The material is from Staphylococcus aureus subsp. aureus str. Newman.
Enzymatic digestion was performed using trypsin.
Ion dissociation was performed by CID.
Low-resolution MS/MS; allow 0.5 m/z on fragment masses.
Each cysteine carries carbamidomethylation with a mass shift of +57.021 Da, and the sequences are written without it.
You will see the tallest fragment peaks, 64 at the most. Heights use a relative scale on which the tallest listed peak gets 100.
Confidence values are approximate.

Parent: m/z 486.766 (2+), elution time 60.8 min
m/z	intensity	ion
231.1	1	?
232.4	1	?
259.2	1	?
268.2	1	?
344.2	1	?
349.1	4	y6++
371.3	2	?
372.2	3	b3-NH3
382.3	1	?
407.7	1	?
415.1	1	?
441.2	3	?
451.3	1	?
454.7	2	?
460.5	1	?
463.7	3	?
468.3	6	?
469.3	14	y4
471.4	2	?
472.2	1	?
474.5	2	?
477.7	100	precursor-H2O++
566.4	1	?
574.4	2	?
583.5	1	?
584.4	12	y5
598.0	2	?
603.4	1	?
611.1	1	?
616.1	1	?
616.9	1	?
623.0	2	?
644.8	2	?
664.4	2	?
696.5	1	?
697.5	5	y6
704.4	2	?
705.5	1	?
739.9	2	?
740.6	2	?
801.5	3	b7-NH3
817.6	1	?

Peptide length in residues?
It contains 8 residues.

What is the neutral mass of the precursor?
In daltons, 971.517, from (m/z − 1.00728) × 2.

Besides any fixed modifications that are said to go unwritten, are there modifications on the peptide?
Yes. Present: a heavy SILAC label on K8.

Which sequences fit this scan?
  QFLDSNIK[Label:13C(6)15N(2)]: near certain